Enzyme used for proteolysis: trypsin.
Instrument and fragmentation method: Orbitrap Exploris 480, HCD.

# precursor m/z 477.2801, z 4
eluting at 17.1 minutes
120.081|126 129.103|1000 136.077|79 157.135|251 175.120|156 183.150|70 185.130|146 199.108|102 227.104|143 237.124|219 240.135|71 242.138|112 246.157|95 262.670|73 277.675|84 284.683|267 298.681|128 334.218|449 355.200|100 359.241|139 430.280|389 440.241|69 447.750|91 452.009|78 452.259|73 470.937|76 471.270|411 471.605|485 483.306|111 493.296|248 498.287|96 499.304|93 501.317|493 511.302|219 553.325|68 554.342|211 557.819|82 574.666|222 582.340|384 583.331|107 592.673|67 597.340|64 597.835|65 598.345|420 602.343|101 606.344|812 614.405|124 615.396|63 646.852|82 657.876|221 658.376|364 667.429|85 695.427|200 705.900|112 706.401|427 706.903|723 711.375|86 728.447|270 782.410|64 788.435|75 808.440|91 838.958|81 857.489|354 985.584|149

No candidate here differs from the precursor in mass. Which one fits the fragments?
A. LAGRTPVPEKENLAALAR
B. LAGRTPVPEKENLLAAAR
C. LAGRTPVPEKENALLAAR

Option A: LAGRTPVPEKENLAALAR. Series b and y, matched ions: 19 for A, 17 for B and 17 for C.

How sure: almost certain
Matched peaks: 157.14 -> a2, 175.12 -> y1, 185.13 -> b2, 246.16 -> y2, 298.68 -> b6++, 355.20 -> internal PEK, 359.24 -> y3, 430.28 -> y4, 452.26 -> b9-H2O++, 493.30 -> y9++, 499.30 -> b5, 501.32 -> y5, 557.82 -> y10++, 574.67 -> y16+++, 597.34 -> y11-H2O++, 597.84 -> y11-NH3++, 598.35 -> y17+++, 606.34 -> y11++, 614.41 -> y6, 646.85 -> b12++, 667.43 -> a7, 695.43 -> b7, 711.38 -> internal PEKENL, 728.45 -> y7, 857.49 -> y8, 985.58 -> y9